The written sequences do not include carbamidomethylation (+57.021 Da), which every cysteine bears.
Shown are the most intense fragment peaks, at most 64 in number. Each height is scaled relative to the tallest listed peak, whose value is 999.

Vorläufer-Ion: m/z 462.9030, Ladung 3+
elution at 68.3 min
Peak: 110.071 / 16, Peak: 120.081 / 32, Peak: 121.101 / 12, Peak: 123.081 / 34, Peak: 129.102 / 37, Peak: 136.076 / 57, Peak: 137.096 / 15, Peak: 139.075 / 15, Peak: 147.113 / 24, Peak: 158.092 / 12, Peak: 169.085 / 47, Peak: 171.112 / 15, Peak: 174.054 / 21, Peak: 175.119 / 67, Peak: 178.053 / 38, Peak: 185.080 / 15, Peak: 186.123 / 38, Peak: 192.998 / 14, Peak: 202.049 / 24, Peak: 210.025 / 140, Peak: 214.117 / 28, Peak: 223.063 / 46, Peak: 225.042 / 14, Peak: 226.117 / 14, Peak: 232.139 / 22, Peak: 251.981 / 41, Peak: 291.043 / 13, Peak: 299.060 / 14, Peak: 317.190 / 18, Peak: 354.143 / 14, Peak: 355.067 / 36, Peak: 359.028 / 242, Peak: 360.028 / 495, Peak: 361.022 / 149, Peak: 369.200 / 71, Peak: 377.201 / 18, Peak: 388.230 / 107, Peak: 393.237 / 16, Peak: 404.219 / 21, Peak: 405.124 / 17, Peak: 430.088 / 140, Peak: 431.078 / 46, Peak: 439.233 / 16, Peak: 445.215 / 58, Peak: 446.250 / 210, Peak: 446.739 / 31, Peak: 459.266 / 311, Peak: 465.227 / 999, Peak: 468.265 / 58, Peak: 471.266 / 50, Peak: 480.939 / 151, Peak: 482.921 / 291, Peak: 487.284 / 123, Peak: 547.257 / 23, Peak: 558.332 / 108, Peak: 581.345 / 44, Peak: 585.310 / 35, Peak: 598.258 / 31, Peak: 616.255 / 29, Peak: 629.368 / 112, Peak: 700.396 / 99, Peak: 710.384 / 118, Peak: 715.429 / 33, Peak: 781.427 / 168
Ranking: {"NVDADTAAAVAAAAR": "99%"}
Theoretical neutral mass: 1385.6899 Da; Precursor mass error: -2.0 ppm; Intensity explained: 17%; Bonds covered: 9 of 14; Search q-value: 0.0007; Protein match: Uncharacterized protein (CHLRE_08g358552v5, A0A2K3DG91); Position in protein: 479-493; Species: Chlamydomonas reinhardtii; Precursor neutral mass: 1385.687 Da
Annotated peaks:
y1-NH3: 158.09
y1: 175.12
a2: 186.12
b2: 214.12
y3: 317.19
y4: 388.23
y5: 459.27
y6: 558.33
b6: 616.26
y7: 629.37
y8: 700.40

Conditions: Organism of origin: Chlamydomonas reinhardtii. Sample details: material: isolated lipid droplets; treatment: nitrogen starvation; genotype: wild type. Enzyme: trypsin. Data were collected on Q Exactive HF.